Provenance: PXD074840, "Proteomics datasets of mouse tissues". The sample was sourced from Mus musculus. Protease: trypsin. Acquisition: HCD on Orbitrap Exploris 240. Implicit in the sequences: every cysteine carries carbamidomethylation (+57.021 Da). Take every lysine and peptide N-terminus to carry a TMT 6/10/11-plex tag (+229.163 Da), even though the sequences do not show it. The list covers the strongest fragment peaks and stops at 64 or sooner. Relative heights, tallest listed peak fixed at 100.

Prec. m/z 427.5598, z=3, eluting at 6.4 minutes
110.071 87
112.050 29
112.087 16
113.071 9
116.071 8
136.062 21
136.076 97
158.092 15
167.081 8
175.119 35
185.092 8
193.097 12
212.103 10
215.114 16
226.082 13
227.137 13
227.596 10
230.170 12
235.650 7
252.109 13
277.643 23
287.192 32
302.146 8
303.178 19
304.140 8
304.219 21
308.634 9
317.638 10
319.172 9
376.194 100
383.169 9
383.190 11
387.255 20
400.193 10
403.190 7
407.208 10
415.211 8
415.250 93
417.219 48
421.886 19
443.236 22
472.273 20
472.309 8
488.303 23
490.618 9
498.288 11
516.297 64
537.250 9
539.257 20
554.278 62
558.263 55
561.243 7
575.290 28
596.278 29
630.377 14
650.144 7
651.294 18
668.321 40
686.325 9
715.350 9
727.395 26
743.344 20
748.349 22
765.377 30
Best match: GQTPNHNQR (99%)
Molecular formula: C49[13C]4H86N19[15N]O17; Theoretical neutral mass: 1279.6584 Da; Matched intensity: 52%; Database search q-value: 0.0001; Source protein: Sphingomyelin phosphodiesterase 3 (Smpd3, Q9JJY3); Neutral mass: 1279.658 Da; Stretches of unproven order: none
Identified fragments: 415.250 = b2, 110.071 = imm. H, 516.297 = b3, 554.278 = y4, 417.219 = y3, 668.321 = y5, 175.119 = y1, 287.192 = b1, 765.377 = y6, 727.395 = b5, 277.643 = y4^2+, 488.303 = a3, 748.349 = y6-NH3, 387.255 = a2, 421.886 = precursor-NH3^3+, 303.178 = y2, 651.294 = y5-NH3, 112.087 = imm. R-NH3, 158.092 = y1-NH3, 252.109 = internal NH, 230.170 = cleaved tag, 498.288 = b3-H2O, 383.190 = y6^2+, 400.193 = y3-NH3, 212.103 = internal PN, 537.250 = y4-NH3